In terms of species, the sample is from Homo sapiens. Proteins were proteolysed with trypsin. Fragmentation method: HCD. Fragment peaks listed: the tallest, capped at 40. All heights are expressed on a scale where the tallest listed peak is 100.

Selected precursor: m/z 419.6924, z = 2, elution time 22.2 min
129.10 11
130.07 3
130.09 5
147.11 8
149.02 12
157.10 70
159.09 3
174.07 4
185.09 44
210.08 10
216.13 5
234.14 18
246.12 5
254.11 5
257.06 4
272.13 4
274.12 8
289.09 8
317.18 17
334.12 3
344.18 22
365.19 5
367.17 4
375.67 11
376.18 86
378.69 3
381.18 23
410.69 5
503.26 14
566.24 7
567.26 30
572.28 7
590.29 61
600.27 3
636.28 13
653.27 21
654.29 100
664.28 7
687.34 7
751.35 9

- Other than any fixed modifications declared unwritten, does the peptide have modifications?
  Yes, specifically oxidation on M5.

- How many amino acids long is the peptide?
  7 residues.

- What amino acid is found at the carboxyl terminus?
  That is lysine (K).

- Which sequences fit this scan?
  #1 SPSWM[+15.9949]SK (confident)

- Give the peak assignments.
  - y1-H2O, 129.10
- y1-NH3, 130.09
- y1, 147.11
- a2, 157.10
- immonium W, 159.09
- b2, 185.09
- y2-H2O, 216.13
- y2, 234.14
- internal SW-CO, 246.12
- b3-H2O, 254.11
- b3, 272.13
- internal SW, 274.12
- y3-CH4SO, 317.18
- internal WM[+15.9949], 334.12
- y6-CH4SO 2+, 344.18
- y6-H2O 2+, 367.17
- y6 2+, 376.18
- y3, 381.18
- precursor-H2O 2+, 410.69
- y4-CH4SO, 503.26
- y4, 567.26
- y5-CH4SO, 590.29
- y5-H2O, 636.28
- y5, 654.29
- y6-CH4SO, 687.34
- y6, 751.35

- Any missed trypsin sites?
  None present.

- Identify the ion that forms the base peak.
  The ion y5 accounts for m/z 654.29: the last 5 residues (SWMSK), charge 1+.

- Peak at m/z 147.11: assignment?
  The signal at m/z 147.11 is annotated y1: the last residue (K), charge 1+.

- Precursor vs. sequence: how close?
  That is an error of +1.4 ppm, since the calculated m/z is 419.6918.